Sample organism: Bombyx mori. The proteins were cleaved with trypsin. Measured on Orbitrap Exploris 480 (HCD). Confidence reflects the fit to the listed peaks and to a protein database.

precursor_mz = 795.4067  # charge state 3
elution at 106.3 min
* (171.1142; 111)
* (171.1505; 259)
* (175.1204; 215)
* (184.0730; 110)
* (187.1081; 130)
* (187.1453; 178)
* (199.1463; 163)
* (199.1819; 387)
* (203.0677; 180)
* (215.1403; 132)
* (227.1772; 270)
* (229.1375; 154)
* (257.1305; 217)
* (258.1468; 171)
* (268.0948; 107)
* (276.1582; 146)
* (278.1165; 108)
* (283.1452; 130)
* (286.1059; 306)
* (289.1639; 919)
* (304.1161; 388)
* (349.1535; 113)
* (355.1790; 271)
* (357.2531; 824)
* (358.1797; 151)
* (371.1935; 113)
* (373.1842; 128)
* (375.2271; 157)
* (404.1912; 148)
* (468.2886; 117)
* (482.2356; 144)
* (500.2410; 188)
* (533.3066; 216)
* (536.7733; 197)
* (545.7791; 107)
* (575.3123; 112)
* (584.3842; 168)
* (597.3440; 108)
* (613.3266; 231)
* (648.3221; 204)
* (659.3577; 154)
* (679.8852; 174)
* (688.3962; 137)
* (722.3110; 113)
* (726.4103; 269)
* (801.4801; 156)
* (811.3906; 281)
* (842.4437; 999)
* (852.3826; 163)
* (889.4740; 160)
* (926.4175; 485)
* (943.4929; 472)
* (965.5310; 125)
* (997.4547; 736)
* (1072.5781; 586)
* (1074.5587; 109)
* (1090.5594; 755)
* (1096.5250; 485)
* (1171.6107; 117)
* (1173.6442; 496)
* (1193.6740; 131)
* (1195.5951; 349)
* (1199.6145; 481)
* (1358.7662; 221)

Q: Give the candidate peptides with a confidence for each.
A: ILEEQLYNSVVVADYDSAVEK 99%

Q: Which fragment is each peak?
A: a2 at 199.1819 | b2 at 227.1772 | y2-H2O at 258.1468 | y2 at 276.1582 | int(EQL) at 371.1935 | y3 at 375.2271 | int(LEEQ) at 500.2410 | b5 at 613.3266 | y6 at 648.3221 | b6 at 726.4103 | y7 at 811.3906 | b7 at 889.4740 | y8 at 926.4175 | y9 at 997.4547 | b9 at 1090.5594 | y10 at 1096.5250 | b10-H2O at 1171.6107 | y11 at 1195.5951

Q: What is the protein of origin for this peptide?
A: Low molecular mass lipoprotein 3 (LP3, Q00802), residues 26 to 46; it is shared, with other genes numbering 4.

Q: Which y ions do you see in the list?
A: y2, y3, y6, y7, y8, y9, y10 and y11.

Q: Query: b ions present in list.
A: b2, b5, b6, b7 and b9.